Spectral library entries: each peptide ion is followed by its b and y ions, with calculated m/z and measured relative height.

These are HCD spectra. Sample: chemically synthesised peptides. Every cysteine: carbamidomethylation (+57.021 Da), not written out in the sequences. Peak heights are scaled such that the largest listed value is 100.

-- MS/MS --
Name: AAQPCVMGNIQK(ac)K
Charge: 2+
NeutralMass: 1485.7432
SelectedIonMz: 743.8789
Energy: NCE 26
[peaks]
- 143.081 8.0 b2
- 147.113 4.0 y1
- 271.140 12.0 b3
- 317.218 6.0 y2
- 445.277 3.0 y3
- 558.361 1.0 y4
- 560.286 3.0 y9++
- 608.812 100.0 y10++
- 627.292 4.0 b6
- 672.404 1.0 y5
- 672.842 4.0 y11++
- 729.425 14.0 y6
- 860.466 17.0 y7
- 959.534 11.0 y8
- 1119.565 5.0 y9
- 1216.618 77.0 y10

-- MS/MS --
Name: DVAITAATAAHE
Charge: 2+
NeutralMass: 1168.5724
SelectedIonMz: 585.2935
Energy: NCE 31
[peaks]
- 215.103 78.0 b2
- 285.119 39.0 y2
- 286.140 100.0 b3
- 356.156 15.0 y3
- 399.224 10.0 b4
- 427.194 13.0 y4
- 500.271 4.0 b5
- 528.241 17.0 y5
- 599.278 25.0 y6
- 642.346 4.0 b7
- 670.315 27.0 y7
- 771.363 86.0 y8
- 884.447 18.0 y9
- 885.468 5.0 b10
- 955.484 23.0 y10

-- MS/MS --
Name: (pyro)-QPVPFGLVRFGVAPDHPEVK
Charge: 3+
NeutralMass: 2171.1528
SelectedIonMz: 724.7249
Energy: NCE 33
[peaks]
- 147.113 8.0 y1
- 209.092 16.0 b2
- 246.181 19.0 y2
- 305.171 2.0 y5++
- 375.224 2.0 y3
- 405.213 6.0 b4
- 411.211 17.0 y7++
- 446.730 9.0 y8++
- 472.277 48.0 y4
- 489.282 4.0 b9++
- 552.282 5.0 b5
- 591.327 11.0 b11++
- 609.336 32.0 y5
- 676.359 7.0 y12++
- 722.387 1.0 b7
- 724.362 7.0 y6
- 724.906 4.0 b14++
- 725.894 15.0 y13++
- 782.420 8.0 b15++
- 810.946 100.0 y15++
- 821.415 33.0 y7
- 884.481 42.0 y16++
- 892.452 11.0 y8
- 933.007 46.0 y17++
- 963.997 3.0 b18++
- 977.557 3.0 b9
- 982.541 5.0 y18++
- 991.521 2.0 y9
- 1048.542 3.0 y10
- 1181.647 10.0 b11
- 1195.611 2.0 y11
- 1280.715 5.0 b12
- 1351.752 4.0 b13

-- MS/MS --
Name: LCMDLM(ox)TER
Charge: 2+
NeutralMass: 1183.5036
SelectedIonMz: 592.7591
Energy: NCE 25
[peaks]
- 175.119 4.0 y1
- 274.122 59.0 b2
- 304.162 2.0 y2
- 405.162 3.0 b3
- 405.209 6.0 y3
- 456.202 2.0 y7++
- 520.189 6.0 b4
- 536.217 48.0 y8++
- 552.245 9.0 y4
- 633.273 2.0 b5
- 665.329 13.0 y5
- 780.356 33.0 y6
- 911.396 100.0 y7
- 1071.427 14.0 y8